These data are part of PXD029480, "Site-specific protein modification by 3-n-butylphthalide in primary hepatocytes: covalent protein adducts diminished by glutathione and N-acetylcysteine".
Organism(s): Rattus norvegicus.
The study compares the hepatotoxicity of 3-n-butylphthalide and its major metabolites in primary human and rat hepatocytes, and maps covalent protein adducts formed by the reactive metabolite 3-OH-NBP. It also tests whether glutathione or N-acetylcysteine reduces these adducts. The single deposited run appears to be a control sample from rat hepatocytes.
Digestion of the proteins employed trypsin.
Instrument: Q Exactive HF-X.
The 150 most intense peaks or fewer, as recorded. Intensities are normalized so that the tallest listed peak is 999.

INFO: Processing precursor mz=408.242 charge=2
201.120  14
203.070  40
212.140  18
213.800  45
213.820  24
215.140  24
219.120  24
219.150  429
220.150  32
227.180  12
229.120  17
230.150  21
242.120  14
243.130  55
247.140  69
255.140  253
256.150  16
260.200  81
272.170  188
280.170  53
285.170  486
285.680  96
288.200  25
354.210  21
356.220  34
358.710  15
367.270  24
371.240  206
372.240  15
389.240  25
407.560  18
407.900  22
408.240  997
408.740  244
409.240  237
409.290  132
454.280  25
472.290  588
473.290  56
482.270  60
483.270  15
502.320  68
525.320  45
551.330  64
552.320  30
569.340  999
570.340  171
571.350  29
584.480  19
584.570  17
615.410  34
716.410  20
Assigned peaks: 272.170 -> y2 | 371.240 -> y3 | 472.290 -> y4 | 569.340 -> y5 | 285.170 -> y5++ | 716.410 -> y6 | 358.710 -> y6++ | 247.140 -> b2 | 255.140 -> y2-NH3 | 354.210 -> y3-NH3 | 454.280 -> y4-H2O | 551.330 -> y5-H2O | 552.320 -> y5-NH3 | 219.150 -> a2 | 408.240 -> prec++ | 372.240 -> y3 isotope | 408.740 -> prec++ isotope | 409.240 -> prec++ 2nd isotope | 473.290 -> y4 isotope | 570.340 -> y5 isotope
Possible sequences:
* VFPTVPR - 99%
Modifications: none
Calculated monoisotopic mass: 814.4701 Da
Intensity explained: 82%
Bond coverage: 5 of 6
From protein: Long-chain-fatty-acid--CoA ligase 5 (Acsl5, O88813)
Residues: 347-353
Protein's organism: Rattus norvegicus
Neutral mass: 814.469 Da
Termini: one end was not made by the enzyme
Order not fixed by the main ion series: P6-R7